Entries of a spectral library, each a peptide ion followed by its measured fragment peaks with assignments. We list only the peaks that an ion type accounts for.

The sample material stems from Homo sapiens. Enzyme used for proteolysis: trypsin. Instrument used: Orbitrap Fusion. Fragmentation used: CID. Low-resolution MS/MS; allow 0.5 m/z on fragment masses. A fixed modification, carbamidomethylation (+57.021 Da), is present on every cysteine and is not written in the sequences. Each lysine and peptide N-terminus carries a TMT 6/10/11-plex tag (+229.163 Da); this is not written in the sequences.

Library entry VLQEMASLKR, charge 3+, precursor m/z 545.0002
#1 175.14 | 58 "y1"
#2 301.27 | 62 "a1"
#3 329.19 | 84 "b1"
#4 442.33 | 131 "b2"
#5 443.33 | 26 "b2 isotope"
#6 467.88 | 1000 "y6++"
#7 515.22 | 155 "y2-NH3"
#8 539.10 | 366 "parent-H2O+++"
#9 570.36 | 127 "b3"
#10 571.44 | 37 "b3 isotope"
#11 653.05 | 514 "y9++"
#12 699.35 | 621 "b4"
#13 700.30 | 120 "b4 isotope"
#14 715.40 | 136 "y4-NH3"
#15 716.31 | 65 "y4-NH3 isotope"
#16 730.27 | 670 "b9++"
#17 732.40 | 51 "y4"
Confidence: 99%